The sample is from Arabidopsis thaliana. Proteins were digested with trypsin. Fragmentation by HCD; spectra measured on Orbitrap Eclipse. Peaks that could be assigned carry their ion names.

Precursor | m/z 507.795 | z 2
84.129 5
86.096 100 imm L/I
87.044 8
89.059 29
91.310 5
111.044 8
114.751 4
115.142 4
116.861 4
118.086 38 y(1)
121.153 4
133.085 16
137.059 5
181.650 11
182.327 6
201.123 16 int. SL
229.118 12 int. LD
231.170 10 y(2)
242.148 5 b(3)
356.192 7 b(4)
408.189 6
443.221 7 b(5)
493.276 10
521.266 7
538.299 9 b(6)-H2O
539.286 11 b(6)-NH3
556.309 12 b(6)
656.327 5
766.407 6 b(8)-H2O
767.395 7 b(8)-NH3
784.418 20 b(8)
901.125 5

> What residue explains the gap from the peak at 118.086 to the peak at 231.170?
Gap: 113.084 | Match: leucine or isoleucine (L/I) | Residue mass: 113.084

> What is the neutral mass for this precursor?
1013.575 Da. Working: subtract the proton mass 1.00728 from the m/z, then multiply by 2.

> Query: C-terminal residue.
Valine, written V.

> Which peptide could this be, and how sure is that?
LGANSLLDIV
Estimated probability: 0.99

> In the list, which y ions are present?
y1 and y2.